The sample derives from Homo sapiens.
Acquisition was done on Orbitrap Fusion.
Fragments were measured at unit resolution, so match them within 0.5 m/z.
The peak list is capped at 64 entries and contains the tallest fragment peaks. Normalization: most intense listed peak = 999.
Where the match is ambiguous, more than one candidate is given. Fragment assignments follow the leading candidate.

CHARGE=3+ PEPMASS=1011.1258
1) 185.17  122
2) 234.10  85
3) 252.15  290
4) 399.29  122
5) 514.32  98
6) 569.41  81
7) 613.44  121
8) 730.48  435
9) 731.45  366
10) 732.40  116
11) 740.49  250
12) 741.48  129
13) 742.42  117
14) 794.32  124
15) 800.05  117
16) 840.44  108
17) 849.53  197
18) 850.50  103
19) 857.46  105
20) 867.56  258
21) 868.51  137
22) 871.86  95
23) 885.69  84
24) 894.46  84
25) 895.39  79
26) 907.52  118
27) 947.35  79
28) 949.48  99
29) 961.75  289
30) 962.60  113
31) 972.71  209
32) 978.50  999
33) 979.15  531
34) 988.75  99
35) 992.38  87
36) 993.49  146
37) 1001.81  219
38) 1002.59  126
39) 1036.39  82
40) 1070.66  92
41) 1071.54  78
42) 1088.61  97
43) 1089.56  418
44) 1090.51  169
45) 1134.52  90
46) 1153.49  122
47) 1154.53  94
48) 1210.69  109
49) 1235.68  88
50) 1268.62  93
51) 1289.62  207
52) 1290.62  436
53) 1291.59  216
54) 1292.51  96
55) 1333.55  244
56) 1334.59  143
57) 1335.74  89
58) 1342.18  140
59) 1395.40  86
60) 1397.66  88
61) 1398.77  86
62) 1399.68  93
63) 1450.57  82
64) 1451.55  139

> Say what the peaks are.
y2-H2O 234.10 | y2 252.15 | y3 399.29 | y4 514.32 | y10++ 613.44 | b8 794.32 | y13++ 800.05 | y14++ 857.46 | b9 907.52 | y16-H3PO4++ 949.48 | precursor-H3PO4+++ 978.50 | y8 992.38 | b10 1036.39 | y9 1089.56 | y9 iso1 1090.51 | b11-NH3 1134.52 | b22-H3PO4++ or y20-H2O++ 1210.69 | b14-H3PO4 1450.57

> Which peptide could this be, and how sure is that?
1. K(+8)GAAEEAELEDS(ph)DDEEK(+8)PVK(+8)QDDFPK(+8), probability 99%

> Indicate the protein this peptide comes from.
Tuftelin-interacting protein 11 (TFIP11, Q9UBB9), residues 87 to 112.

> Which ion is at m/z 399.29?
m/z 399.29 is y3: the last 3 residues (FPK), charge 1+.

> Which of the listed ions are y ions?
y2, y3, y4, y8, y9, y10, y13 and y14.